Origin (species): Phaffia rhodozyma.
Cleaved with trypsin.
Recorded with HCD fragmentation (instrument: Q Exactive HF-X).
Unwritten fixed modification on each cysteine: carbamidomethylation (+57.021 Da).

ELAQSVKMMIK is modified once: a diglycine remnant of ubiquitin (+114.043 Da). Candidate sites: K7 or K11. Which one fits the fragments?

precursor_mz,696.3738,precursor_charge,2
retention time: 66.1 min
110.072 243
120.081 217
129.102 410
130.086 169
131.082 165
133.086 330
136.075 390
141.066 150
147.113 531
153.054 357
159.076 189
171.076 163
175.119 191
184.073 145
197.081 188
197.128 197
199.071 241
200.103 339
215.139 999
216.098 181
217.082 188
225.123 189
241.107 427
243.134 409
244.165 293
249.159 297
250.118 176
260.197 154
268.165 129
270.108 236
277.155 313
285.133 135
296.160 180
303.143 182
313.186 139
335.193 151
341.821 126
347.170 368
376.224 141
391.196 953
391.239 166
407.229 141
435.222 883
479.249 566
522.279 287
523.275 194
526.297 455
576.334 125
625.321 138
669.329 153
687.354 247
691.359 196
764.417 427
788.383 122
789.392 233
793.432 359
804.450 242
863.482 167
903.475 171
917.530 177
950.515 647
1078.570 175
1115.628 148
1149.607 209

With the modification on K7 there is a fit to y1 at 147.113, y3 at 391.239 and y4 at 522.279; with it on K11 there is not. The peptide is ELAQSVK(gg)MMIK, with the modification on K7.

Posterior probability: 99%
What each peak is: 215.139: a2, 950.515: y7, 147.113: y1, 764.417: y5, 129.102: y1-H2O, 243.134: b2, 522.279: y4, 1149.607: y9, 225.123: b2-H2O, 296.160: b3-H2O, 1078.570: y8, 130.086: y1-NH3, 863.482: y6, 391.239: y3, 260.197: y2, 313.186: int(LAQ)